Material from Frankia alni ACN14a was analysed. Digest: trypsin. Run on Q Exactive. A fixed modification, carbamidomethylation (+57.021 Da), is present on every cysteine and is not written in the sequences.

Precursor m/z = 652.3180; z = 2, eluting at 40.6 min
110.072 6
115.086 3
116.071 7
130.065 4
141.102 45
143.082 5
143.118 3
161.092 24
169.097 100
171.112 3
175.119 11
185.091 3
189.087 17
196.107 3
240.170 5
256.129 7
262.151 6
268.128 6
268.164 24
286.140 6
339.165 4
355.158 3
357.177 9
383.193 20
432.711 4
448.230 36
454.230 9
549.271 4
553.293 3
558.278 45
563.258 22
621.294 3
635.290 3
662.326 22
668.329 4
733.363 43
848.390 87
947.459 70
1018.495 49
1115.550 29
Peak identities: [(175.119, "y1"), (262.151, "y2"), (448.230, "y3"), (563.258, "y4"), (662.326, "y5"), (733.363, "y6"), (848.390, "y7"), (947.459, "y8"), (1018.495, "y9"), (1115.550, "y10"), (558.278, "y10^2"), (189.087, "b2"), (286.140, "b3"), (357.177, "b4"), (549.271, "y10-H2O^2"), (268.128, "b3-H2O"), (339.165, "b4-H2O"), (161.092, "a2"), (141.102, "internal PA-CO"), (143.118, "internal AV-CO"), (169.097, "internal PA"), (171.112, "internal AV"), (185.091, "internal SP"), (256.129, "internal SPA"), (268.164, "internal PAV"), (383.193, "internal PAVD"), (454.230, "internal PAVDA")]
Putative IDs: {"TSPAVDAVDWSR": "99%"}
Mods: none
Precursor error: +0.8 ppm
Bond coverage: 10 of 11
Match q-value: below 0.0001
Source protein: 6-phosphogluconolactonase (devB, Q0RH15)
Species: Frankia alni
Order not fixed by the main ion series: T1-S2